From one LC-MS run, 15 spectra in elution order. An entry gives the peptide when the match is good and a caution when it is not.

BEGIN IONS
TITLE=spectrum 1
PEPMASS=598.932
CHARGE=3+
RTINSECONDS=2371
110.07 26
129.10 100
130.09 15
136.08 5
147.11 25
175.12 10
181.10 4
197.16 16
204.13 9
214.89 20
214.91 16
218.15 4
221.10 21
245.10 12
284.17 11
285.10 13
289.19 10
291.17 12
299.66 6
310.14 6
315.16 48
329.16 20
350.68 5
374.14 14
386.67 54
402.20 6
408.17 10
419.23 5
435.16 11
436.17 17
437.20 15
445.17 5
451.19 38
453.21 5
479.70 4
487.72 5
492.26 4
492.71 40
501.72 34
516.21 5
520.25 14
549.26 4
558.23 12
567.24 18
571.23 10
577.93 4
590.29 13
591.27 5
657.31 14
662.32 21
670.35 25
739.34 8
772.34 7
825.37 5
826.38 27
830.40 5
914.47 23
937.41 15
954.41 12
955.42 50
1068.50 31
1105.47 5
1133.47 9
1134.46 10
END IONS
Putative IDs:
#1 ARD[Methyl]YHDETMPM[Oxidation]EAAK, 0.60
#2 AR[Methyl]DYHDETMPM[Oxidation]EAAK, 0.30
Positional isomers that this scan does not fully resolve.
Interpreted peaks (first sequence): 110.07 = immonium H, 129.10 = y(1)-H2O, 130.09 = y(1)-NH3, 136.08 = immonium Y, 147.11 = y(1), 218.15 = y(2), 289.19 = y(3), 329.16 = b(5)^2, 374.14 = int PM[Oxidation]E, 386.67 = b(6)^2, 445.17 = int PM[Oxidation]EA, 451.19 = b(7)^2, 492.26 = a(4), 492.71 = b(8)-H2O^2, 501.72 = b(8)^2, 516.21 = int PM[Oxidation]EAA, 520.25 = b(4), 558.23 = b(9)-H2O^2, 567.24 = b(9)^2, 657.31 = b(5), 662.32 = y(6), 772.34 = b(6), 830.40 = y(8)-CH4SO, 1105.47 = a(9), 1133.47 = b(9), 1134.46 = b(9)+i

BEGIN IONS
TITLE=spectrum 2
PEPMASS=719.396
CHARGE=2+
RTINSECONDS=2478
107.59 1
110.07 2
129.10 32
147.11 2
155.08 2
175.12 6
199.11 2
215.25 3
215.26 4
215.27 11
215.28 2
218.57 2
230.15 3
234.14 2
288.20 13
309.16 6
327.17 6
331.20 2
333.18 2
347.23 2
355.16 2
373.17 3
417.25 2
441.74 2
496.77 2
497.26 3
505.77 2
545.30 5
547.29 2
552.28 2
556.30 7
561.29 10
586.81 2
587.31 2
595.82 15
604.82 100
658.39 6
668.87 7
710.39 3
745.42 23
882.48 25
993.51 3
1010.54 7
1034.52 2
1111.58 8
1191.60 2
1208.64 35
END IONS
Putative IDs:
#1 TKPTQHSIQELR, 0.99
Interpreted peaks: 110.07 = immonium H, 175.12 = y(1), 199.11 = int PT, 230.15 = b(2), 288.20 = y(2), 309.16 = int PTQ-H2O, 327.17 = int PTQ, 417.25 = y(3), 441.74 = y(7)^2, 496.77 = y(8)-H2O^2, 497.26 = y(8)-NH3^2, 505.77 = y(8)^2, 545.30 = y(4), 547.29 = y(9)-H2O^2, 556.30 = y(9)^2, 595.82 = y(10)-H2O^2, 604.82 = y(10)^2, 658.39 = y(5), 668.87 = y(11)^2, 710.39 = prec-H2O^2, 745.42 = y(6), 882.48 = y(7), 993.51 = y(8)-NH3, 1010.54 = y(8), 1111.58 = y(9), 1191.60 = y(10)-NH3, 1208.64 = y(10)

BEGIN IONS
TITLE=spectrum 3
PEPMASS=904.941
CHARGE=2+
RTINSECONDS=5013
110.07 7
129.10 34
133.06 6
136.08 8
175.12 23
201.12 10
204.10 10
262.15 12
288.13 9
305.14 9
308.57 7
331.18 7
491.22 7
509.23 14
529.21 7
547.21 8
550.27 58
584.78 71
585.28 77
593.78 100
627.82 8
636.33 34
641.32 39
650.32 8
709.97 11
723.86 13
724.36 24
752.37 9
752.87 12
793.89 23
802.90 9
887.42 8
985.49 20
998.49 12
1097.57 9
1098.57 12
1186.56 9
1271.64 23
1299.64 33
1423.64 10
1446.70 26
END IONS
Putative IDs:
#1 RVYHNESVNSIFGTAN via the M+1 peak, 0.99
Interpreted peaks: 110.07 = immonium H, 133.06 = y(1), 136.08 = immonium Y, 201.12 = int SI, 204.10 = y(2), 305.14 = y(3), 491.22 = y(5)-H2O, 509.23 = y(5), 550.27 = b(9)^2, 584.78 = b(10)-H2O^2, 585.28 = b(10)-H2O^2+i, 593.78 = b(10)^2, 641.32 = b(11)-H2O^2, 650.32 = b(11)^2, 723.86 = b(12)^2, 724.36 = b(12)^2+i, 752.37 = b(13)^2, 752.87 = b(13)^2+i, 793.89 = b(14)-H2O^2, 802.90 = b(14)^2, 985.49 = b(8), 1186.56 = b(10), 1271.64 = a(11), 1299.64 = b(11), 1446.70 = b(12)

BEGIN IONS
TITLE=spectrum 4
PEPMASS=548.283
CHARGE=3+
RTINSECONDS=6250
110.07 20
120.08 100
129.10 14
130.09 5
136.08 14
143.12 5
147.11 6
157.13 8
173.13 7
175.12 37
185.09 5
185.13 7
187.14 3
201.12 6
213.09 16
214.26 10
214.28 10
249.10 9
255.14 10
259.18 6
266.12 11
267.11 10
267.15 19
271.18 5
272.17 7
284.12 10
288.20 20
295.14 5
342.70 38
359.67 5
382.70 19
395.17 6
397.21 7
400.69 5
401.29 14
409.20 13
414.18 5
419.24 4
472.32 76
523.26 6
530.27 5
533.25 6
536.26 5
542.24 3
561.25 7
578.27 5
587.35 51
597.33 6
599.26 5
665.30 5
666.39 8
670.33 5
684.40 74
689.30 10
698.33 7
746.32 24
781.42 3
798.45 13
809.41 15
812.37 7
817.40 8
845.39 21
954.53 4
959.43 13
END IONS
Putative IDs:
#1 FFE[Methyl]HNGVNPDAIIR, 0.40
#2 FFE[Methyl]HNGVNPDAILR, 0.40
Leucine and isoleucine cannot be told apart here.
Interpreted peaks (first sequence): 110.07 = immonium H, 120.08 = immonium F, 157.13 = int AI-CO, 175.12 = y(1), 185.09 = int PD-CO, 185.13 = int AI, 213.09 = int PD, 267.15 = a(2), 271.18 = y(2)-NH3, 284.12 = int PDA, 288.20 = y(2), 295.14 = b(2), 342.70 = y(6)^2, 395.17 = int E[Methyl]HN, 397.21 = int PDAI, 401.29 = y(3), 472.32 = y(4), 542.24 = int FE[Methyl]HN, 587.35 = y(5), 666.39 = y(6)-H2O, 684.40 = y(6), 689.30 = b(5), 746.32 = b(6), 781.42 = y(7)-NH3, 798.45 = y(7), 817.40 = a(7), 845.39 = b(7), 954.53 = y(9), 959.43 = b(8)

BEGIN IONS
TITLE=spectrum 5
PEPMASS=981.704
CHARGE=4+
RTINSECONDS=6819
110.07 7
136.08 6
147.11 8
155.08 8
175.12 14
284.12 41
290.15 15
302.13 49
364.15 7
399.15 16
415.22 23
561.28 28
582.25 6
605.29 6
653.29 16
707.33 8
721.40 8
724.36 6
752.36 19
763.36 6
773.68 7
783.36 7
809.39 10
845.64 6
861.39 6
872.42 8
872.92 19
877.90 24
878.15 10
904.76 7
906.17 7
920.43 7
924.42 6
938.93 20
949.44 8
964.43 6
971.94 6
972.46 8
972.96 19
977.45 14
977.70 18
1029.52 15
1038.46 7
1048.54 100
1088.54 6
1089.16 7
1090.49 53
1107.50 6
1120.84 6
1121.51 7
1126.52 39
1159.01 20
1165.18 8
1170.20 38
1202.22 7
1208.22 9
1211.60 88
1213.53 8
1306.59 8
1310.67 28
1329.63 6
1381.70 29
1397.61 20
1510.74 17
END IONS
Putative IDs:
#1 ATEIMGGDFTKENLVHPNDDVNKGQSSNDTFPTGMR via the M+1 peak, 0.75
#2 ATEIMGGDFTKEN[Deamidated]LVHPNDDVNKGQSSNDTFPTGMR, 0.15
A deamidated peptide is hard to tell from a heavier isotope of the unmodified one.
Interpreted peaks (first sequence): 110.07 = immonium H, 155.08 = b(2)-H2O, 175.12 = y(1), 284.12 = b(3)-H2O, 302.13 = b(3), 364.15 = int DFT, 415.22 = b(4), 561.28 = y(5), 763.36 = y(14)^2, 809.39 = y(7), 872.42 = b(16)^2, 872.92 = b(16)^2+i, 906.17 = y(33)^4, 924.42 = y(8), 1038.46 = y(9), 1090.49 = y(20)^2, 1107.50 = y(30)^3, 1121.51 = b(31)^3, 1126.52 = y(31)^3, 1159.01 = y(21)^2, 1170.20 = y(32)^3, 1397.61 = y(13)

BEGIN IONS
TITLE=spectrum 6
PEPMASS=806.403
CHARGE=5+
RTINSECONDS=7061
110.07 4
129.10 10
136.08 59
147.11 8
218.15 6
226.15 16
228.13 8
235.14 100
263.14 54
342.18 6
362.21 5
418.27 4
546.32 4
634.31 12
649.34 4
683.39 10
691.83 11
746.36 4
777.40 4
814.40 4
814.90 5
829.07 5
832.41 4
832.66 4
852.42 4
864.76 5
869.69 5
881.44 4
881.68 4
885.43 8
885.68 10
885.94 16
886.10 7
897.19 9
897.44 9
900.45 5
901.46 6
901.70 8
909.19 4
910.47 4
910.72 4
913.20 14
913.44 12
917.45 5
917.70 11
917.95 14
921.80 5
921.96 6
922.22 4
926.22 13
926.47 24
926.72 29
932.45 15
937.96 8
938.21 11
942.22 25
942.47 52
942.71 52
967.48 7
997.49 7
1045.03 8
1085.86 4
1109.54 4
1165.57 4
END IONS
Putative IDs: unknown

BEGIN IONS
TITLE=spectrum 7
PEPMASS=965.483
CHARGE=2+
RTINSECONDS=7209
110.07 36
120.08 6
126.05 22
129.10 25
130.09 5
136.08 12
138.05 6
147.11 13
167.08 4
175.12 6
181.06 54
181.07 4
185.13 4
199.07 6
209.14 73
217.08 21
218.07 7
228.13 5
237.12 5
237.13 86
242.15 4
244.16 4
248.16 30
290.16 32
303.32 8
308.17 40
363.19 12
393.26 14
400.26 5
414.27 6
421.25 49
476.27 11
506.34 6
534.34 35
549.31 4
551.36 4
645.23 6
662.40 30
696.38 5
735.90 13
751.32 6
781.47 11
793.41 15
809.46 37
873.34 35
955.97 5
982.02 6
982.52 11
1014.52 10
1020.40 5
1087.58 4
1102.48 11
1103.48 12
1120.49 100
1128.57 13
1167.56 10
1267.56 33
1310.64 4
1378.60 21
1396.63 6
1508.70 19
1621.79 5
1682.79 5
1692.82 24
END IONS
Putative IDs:
#1 HVAILQFPGTNC[Carbamidomethyl]DLDTK via the M+1 peak, 0.99
Interpreted peaks: 110.07 = immonium H, 120.08 = immonium F, 129.10 = y(1)-H2O, 130.09 = y(1)-NH3, 147.11 = y(1), 185.13 = int AI, 199.07 = int DT-H2O, 209.14 = a(2), 217.08 = int DT, 237.13 = b(2), 242.15 = int LQ, 248.16 = y(2), 290.16 = b(3)-H2O, 308.17 = b(3), 363.19 = y(3), 393.26 = a(4), 421.25 = b(4), 476.27 = y(4), 506.34 = a(5), 534.34 = b(5), 645.23 = int PGTNC[Carbamidomethyl]D, 662.40 = b(6), 751.32 = y(6), 781.47 = a(7), 809.46 = b(7), 955.97 = prec-H2O^2, 1102.48 = y(10)-H2O, 1103.48 = y(10)-H2O+i, 1120.49 = y(10), 1267.56 = y(11), 1378.60 = y(12)-NH3, 1508.70 = y(13), 1621.79 = y(14), 1692.82 = y(15)

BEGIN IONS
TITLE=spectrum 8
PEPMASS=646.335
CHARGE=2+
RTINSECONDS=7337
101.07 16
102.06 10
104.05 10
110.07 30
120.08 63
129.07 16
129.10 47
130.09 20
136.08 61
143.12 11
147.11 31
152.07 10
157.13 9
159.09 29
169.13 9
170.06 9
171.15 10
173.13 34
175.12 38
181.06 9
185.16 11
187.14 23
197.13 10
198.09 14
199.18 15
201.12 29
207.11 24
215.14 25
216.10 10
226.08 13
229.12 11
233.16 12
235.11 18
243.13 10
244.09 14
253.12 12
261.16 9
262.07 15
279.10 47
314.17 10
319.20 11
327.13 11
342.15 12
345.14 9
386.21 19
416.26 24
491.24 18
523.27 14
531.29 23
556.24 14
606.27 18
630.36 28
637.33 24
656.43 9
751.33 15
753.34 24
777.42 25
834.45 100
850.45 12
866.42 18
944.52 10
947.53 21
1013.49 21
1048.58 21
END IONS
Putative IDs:
#1 QS[Formyl]TLGFVDQLR, 0.85
Interpreted peaks: 101.07 = a(1), 120.08 = immonium F, 175.12 = y(1), 216.10 = a(2), 226.08 = b(2)-H2O, 244.09 = b(2), 327.13 = b(3)-H2O, 345.14 = b(3), 416.26 = y(3), 531.29 = y(4), 630.36 = y(5), 637.33 = prec-H2O^2, 777.42 = y(6), 834.45 = y(7), 947.53 = y(8), 1048.58 = y(9)

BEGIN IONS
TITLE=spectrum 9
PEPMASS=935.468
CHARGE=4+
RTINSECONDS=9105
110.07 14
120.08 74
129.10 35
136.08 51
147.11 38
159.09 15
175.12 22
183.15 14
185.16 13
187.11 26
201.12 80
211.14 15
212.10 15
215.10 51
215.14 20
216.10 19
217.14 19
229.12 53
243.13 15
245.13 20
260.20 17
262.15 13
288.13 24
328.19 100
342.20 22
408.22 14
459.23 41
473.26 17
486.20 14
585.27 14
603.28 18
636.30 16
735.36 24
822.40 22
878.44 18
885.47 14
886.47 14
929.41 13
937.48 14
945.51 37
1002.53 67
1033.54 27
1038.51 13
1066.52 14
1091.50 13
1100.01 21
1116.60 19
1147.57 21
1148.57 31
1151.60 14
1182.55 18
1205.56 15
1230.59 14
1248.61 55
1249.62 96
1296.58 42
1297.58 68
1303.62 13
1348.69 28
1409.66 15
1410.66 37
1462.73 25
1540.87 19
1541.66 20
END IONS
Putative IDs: unidentified

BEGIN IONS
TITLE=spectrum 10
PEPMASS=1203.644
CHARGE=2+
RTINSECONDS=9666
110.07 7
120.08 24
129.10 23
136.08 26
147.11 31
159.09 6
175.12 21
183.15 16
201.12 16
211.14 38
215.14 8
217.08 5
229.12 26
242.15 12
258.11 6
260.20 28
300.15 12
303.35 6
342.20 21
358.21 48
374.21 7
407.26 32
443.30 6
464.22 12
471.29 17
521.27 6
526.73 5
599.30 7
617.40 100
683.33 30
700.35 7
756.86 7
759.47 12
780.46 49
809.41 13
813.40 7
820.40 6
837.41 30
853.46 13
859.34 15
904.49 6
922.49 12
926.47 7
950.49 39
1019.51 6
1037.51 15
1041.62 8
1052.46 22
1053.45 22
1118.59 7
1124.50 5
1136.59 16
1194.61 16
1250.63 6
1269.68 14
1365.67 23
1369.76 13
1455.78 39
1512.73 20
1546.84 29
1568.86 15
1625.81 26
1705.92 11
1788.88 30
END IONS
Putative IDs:
#1 DLLQETHLSVNDFIYPLFIK via the M+1 peak, 0.99
Interpreted peaks: 110.07 = immonium H, 120.08 = immonium F, 129.10 = y(1)-H2O, 136.08 = immonium Y, 147.11 = y(1), 183.15 = int PL-CO, 201.12 = a(2), 211.14 = int PL, 229.12 = b(2), 242.15 = int LQ, 258.11 = int QE, 260.20 = y(2), 342.20 = b(3), 358.21 = int PLF, 374.21 = int IYP, 407.26 = y(3), 471.29 = int PLFI, 521.27 = int FIYP, 599.30 = b(5), 617.40 = y(5), 683.33 = b(12)^2, 700.35 = b(6), 756.86 = b(13)^2, 780.46 = y(6), 809.41 = a(7), 813.40 = b(14)^2, 837.41 = b(7), 853.46 = y(14)^2, 922.49 = a(8), 950.49 = b(8), 1019.51 = b(9)-H2O, 1037.51 = b(9), 1118.59 = b(10)-H2O, 1136.59 = b(10), 1250.63 = b(11), 1269.68 = y(10), 1365.67 = b(12), 1455.78 = y(12), 1512.73 = b(13), 1568.86 = y(13), 1625.81 = b(14), 1705.92 = y(14), 1788.88 = b(15)

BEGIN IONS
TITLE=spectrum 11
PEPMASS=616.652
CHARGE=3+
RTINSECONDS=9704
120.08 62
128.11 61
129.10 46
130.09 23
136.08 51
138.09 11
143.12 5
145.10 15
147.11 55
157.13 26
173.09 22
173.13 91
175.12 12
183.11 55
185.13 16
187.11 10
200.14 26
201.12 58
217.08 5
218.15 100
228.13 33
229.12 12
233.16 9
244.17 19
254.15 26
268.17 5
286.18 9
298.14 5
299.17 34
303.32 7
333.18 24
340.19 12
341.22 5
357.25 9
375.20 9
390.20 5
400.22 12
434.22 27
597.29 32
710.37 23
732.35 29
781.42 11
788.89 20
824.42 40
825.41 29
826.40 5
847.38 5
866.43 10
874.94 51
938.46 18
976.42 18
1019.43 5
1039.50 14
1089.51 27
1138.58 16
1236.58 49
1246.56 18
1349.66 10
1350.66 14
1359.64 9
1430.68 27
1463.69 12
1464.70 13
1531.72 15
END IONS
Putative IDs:
#1 VTALNLFLEDLYTDAK plus a sodium ion in place of a proton (+21.982 Da), site not determined, 0.90
Interpreted peaks: 120.08 = immonium F, 129.10 = y(1)-H2O, 130.09 = y(1)-NH3, 136.08 = immonium Y, 145.10 = int TA-CO, 147.11 = y(1), 157.13 = int AL-CO, 173.09 = int TA, 173.13 = a(2), 183.11 = b(2)-H2O, 185.13 = int AL, 200.14 = y(2)-H2O, 201.12 = b(2), 217.08 = int TD, 218.15 = y(2), 228.13 = int LN, 229.12 = int DL, 244.17 = a(3), 254.15 = b(3)-H2O, 268.17 = int TAL-H2O, 286.18 = int TAL, 299.17 = int ALN, 333.18 = y(3), 341.22 = int LNL, 375.20 = int NLF, 400.22 = int TALN, 434.22 = y(4), 597.29 = y(5), 710.37 = y(6), 732.35 = y(12)^2, 788.89 = y(13)^2, 824.42 = y(14)^2, 825.41 = y(7), 866.43 = y(15)-NH3^2, 874.94 = y(15)^2, 976.42 = y(8), 1089.51 = y(9), 1138.58 = b(10), 1236.58 = y(10), 1349.66 = y(11), 1350.66 = y(11)+i, 1463.69 = y(12), 1464.70 = y(12)+i

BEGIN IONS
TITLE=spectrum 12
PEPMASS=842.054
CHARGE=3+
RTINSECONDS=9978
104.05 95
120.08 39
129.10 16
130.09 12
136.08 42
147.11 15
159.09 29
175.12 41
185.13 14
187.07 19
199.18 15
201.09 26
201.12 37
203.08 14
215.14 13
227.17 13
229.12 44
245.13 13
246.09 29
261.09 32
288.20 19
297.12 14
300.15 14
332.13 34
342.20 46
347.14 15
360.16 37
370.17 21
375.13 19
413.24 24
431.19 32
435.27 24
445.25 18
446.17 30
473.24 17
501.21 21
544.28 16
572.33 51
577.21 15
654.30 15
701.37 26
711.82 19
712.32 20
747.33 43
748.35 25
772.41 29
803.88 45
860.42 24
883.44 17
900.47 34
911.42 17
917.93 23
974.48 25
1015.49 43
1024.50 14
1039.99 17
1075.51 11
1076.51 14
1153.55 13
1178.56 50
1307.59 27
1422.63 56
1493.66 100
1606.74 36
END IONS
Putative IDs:
#1 GPSDGTKRVDSDEITHEDWYSK via the M+2 peak, 0.50
Interpreted peaks: 129.10 = y(1)-H2O, 130.09 = y(1)-NH3, 136.08 = immonium Y, 147.11 = y(1), 159.09 = immonium W, 654.30 = y(10)^2, 711.82 = y(11)^2, 712.32 = y(11)^2+i, 1178.56 = y(9), 1307.59 = y(10), 1422.63 = y(11)

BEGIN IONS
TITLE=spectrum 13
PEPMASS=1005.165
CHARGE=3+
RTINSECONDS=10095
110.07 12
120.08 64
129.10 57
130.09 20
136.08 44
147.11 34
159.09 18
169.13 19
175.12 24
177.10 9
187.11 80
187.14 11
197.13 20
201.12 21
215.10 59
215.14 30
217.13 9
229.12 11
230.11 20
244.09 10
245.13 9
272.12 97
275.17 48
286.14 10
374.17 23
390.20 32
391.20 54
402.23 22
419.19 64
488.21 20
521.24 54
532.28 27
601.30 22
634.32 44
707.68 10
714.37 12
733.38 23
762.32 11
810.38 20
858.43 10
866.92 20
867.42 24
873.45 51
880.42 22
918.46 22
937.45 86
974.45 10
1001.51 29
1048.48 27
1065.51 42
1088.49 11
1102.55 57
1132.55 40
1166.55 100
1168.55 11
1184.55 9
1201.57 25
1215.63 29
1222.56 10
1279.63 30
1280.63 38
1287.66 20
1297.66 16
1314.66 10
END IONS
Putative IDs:
#1 DVGFIDDLKEPFENLLTQGM[Oxidation]VLMDGAK via the M+2 peak, 0.99
Interpreted peaks: 120.08 = immonium F, 129.10 = y(1)-H2O, 130.09 = y(1)-NH3, 147.11 = y(1), 187.11 = a(2), 187.14 = int LT-CO, 197.13 = int LT-H2O, 201.12 = y(2)-NH3, 215.10 = b(2), 215.14 = int LT, 217.13 = int PF-CO, 229.12 = int ID, 230.11 = int TQ, 244.09 = int EN, 245.13 = int PF, 272.12 = b(3), 275.17 = y(3), 374.17 = int EPF, 390.20 = y(4), 391.20 = a(4), 419.19 = b(4), 488.21 = int PFEN, 521.24 = y(5), 532.28 = b(5), 601.30 = int PFENL, 634.32 = y(6), 733.38 = y(7), 762.32 = b(7), 810.38 = b(14)^2, 866.92 = b(15)^2, 867.42 = b(15)^2+i, 873.45 = y(9)-CH4SO, 880.42 = y(8), 937.45 = y(9), 1001.51 = y(10)-CH4SO, 1048.48 = y(10)-NH3, 1065.51 = y(10), 1102.55 = y(11)-CH4SO, 1132.55 = b(10), 1166.55 = y(11), 1279.63 = y(12), 1280.63 = y(12)+i

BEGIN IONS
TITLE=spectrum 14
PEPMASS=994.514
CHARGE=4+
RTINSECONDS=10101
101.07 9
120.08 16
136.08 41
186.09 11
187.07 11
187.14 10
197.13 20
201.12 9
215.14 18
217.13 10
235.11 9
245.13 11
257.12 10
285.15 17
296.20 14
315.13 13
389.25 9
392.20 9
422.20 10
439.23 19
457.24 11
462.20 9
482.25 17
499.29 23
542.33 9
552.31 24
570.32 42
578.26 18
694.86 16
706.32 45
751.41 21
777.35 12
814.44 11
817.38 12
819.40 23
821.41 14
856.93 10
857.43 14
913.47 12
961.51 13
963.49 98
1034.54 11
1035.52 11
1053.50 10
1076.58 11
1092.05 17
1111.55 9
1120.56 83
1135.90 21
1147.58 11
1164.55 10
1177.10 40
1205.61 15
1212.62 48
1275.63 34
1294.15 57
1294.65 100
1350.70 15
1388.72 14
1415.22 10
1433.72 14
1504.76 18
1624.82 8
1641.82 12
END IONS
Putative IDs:
#1 KFLTTLTILM[Oxidation]MLPLTGFAAGGYNIELEKANNSLEDK via the M+2 peak, 0.10
#2 KFLTTLTILMM[Oxidation]LPLTGFAAGGYNIELEKANNSLEDK via the M+2 peak, 0.05
#3 NMRLDRPGSVQASRLAGVLIGTLNQMSFDLFMSHGR, 0.05
Interpreted peaks (first sequence): 120.08 = immonium F, 136.08 = immonium Y, 819.40 = y(7), 1092.05 = y(20)^2, 1111.55 = y(21)-H2O^2, 1120.56 = y(21)^2, 1147.58 = y(10)

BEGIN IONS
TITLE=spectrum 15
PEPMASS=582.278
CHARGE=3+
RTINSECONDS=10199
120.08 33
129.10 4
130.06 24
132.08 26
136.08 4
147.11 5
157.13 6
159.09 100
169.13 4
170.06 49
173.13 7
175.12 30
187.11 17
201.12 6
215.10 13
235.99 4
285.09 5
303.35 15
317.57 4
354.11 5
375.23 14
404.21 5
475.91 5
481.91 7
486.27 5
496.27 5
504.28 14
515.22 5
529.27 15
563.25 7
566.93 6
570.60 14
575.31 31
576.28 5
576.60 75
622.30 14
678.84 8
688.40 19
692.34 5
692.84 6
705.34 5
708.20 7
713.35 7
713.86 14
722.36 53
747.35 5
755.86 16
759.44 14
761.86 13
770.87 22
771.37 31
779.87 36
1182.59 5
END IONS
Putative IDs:
#1 WDSLGEFLALAESLR with a calcium ion in place of two protons (+37.947 Da) (unlocalised), 0.90
Interpreted peaks: 120.08 = immonium F, 159.09 = immonium W, 173.13 = int SL-CO, 175.12 = y(1), 201.12 = int SL, 375.23 = y(3), 481.91 = y(13)^3, 486.27 = y(4)-H2O, 504.28 = y(4), 575.31 = y(5), 576.28 = prec-H2O^3, 576.60 = prec-NH3^3, 622.30 = y(11)^2, 678.84 = y(12)^2, 688.40 = y(6), 713.35 = y(13)-H2O^2, 722.36 = y(13)^2, 759.44 = y(7), 770.87 = y(14)-H2O^2, 771.37 = y(14)-NH3^2, 779.87 = y(14)^2

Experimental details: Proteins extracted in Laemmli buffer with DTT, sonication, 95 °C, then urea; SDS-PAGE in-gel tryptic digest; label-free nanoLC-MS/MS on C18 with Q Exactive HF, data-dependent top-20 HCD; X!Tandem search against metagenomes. Sample details: organism: microbial mat metagenome (Epsilon- and Gammaproteobacteria); material: filamentous microbial biofilm; setting: shallow-water marine gas vent, about 3 m depth; extract: total protein, Laemmli buffer and urea, in-gel trypsin digest; method: label-free nanoLC-MS/MS, C18, Q Exactive HF, data-dependent acquisition. Proteins were proteolysed with trypsin.